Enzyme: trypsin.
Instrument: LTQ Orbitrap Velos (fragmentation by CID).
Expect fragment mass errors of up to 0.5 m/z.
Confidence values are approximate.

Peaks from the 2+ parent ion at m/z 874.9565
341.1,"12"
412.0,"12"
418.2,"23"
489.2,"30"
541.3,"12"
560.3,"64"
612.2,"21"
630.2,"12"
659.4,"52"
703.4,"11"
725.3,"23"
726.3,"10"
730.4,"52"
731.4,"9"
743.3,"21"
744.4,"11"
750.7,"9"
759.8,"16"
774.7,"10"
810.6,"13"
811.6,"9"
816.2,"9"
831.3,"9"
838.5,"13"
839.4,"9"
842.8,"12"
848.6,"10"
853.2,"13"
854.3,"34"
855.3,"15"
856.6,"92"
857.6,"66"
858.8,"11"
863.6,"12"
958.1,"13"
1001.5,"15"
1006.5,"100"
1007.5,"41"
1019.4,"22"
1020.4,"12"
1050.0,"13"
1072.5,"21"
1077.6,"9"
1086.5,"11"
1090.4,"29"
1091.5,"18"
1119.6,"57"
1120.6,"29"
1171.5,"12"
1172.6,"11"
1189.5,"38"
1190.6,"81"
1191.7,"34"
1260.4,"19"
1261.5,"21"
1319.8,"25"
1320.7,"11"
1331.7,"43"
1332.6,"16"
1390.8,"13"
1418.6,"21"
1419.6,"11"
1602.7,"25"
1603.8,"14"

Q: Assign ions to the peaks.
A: 341.1: b3-H2O+ | 418.2: y4+ | 489.2: y5+ | 560.3: y6+ | 612.2: b6-H2O+ | 630.2: b6+ | 659.4: y7+ | 725.3: b7-H2O+ | 730.4: y8+ | 731.4: y8+ iso1 | 743.3: b7+ | 744.4: b7+ iso1 | 759.8: y15++ | 810.6: y16++ | 854.3: b8-H2O+ | 855.3: b8-H2O+ iso1 | 1001.5: b9-H2O+ | 1006.5: y10+ | 1007.5: y10+ iso1 | 1019.4: b9+ | 1020.4: b9+ iso1 | 1072.5: b10-H2O+ | 1090.4: b10+ | 1091.5: b10+ iso1 | 1119.6: y11+ | 1120.6: y11+ iso1 | 1171.5: b11-H2O+ | 1172.6: b11-H2O+ iso1 | 1189.5: b11+ | 1190.6: y12+ | 1191.7: y12+ iso1 | 1260.4: b12+ | 1319.8: y13+ | 1320.7: y13+ iso1 | 1331.7: b13+ | 1332.6: b13+ iso1 | 1390.8: y14+ | 1418.6: b14+ | 1419.6: b14+ iso1 | 1602.7: b16+ | 1603.8: b16+ iso1

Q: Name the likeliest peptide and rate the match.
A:
1. ETQAEALEFAVAASALK | confident, 99%

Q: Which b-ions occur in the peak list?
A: b6, b7, b9, b10, b11, b12, b13, b14 and b16.

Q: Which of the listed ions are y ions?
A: y4, y5, y6, y7, y8, y10, y11, y12, y13, y14, y15 and y16.